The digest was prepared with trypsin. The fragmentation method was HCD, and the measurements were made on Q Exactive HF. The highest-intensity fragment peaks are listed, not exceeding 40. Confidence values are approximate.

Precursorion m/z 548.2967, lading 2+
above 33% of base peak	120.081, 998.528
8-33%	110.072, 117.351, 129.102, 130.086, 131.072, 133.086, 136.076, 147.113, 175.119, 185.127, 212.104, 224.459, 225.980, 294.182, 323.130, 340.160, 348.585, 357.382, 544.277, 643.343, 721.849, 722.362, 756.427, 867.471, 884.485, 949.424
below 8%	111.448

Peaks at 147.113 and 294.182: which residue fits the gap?
For a gap of 147.069, the match is phenylalanine (F), with residue mass 147.068.

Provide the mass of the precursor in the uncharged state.
The value is 1094.579 Da, the product of (m/z − 1.00728) and 2.

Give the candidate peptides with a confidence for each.
PNQLVSYFK
Reliability: firm
Runners-up: none

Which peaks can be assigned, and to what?
120.081 (Imm-F) | 129.102 (y(1)-H2O+) | 130.086 (y(1)-NH3+) | 136.076 (Imm-Y) | 147.113 (y(1)+) | 212.104 (b(2)+) | 294.182 (y(2)+) | 323.130 (b(3)-NH3+) | 340.160 (b(3)+) | 544.277 (y(4)+) | 643.343 (y(5)+) | 756.427 (y(6)+) | 884.485 (y(7)+) | 998.528 (y(8)+)

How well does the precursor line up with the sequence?
Using the theoretical m/z of 548.2953, one obtains an error of +2.6 ppm.

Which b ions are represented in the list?
b2 and b3.

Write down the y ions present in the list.
y1, y2, y4, y5, y6, y7 and y8.

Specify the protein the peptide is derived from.
Copine-3 (LOC118308728, A0A8D3CIM0), residues 1089 to 1097; it is shared, with other genes numbering 2.